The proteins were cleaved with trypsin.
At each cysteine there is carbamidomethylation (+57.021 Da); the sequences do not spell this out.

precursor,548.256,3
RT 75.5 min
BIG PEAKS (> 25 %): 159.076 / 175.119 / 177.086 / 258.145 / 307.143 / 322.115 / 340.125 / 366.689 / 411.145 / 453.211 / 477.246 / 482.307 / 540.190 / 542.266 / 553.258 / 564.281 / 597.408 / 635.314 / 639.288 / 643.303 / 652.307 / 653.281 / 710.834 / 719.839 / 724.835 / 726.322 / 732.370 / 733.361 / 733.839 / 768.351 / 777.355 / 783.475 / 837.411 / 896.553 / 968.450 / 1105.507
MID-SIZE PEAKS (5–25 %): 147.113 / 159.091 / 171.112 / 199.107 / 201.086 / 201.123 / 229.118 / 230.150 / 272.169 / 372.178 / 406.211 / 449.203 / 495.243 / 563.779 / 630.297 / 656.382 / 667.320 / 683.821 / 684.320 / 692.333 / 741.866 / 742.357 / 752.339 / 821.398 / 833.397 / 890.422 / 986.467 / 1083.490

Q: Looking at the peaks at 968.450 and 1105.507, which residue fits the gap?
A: The gap comes to 137.057. The residue that fits is histidine (H), residue mass 137.059.

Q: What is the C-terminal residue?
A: A, that is, alanine.

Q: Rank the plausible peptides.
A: DSHIWSIEHPTYSA
Estimated probability: 0.99

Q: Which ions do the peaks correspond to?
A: 159.076 = y2-H2O; 159.091 = imm. W; 171.112 = internal PT-CO; 177.086 = y2; 199.107 = internal PT; 201.123 = internal SI; 322.115 = b3-H2O; 340.125 = b3; 449.203 = internal PTYS; 453.211 = b4; 477.246 = internal IEHP; 553.258 = b9++; 639.288 = b5; 643.303 = b11-H2O++; 652.307 = b11++; 724.835 = b12-H2O++; 726.322 = b6; 733.839 = b12++; 768.351 = b13-H2O++; 777.355 = b13++; 821.398 = b7-H2O; 968.450 = b8; 986.467 = y9-H2O; 1105.507 = b9

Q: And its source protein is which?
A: Transducin/WD40 repeat-like superfamily protein (TWD40-2, F4KIH8), residues 334 to 347 (other genes whose proteins hold it: 6).

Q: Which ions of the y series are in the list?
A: y2.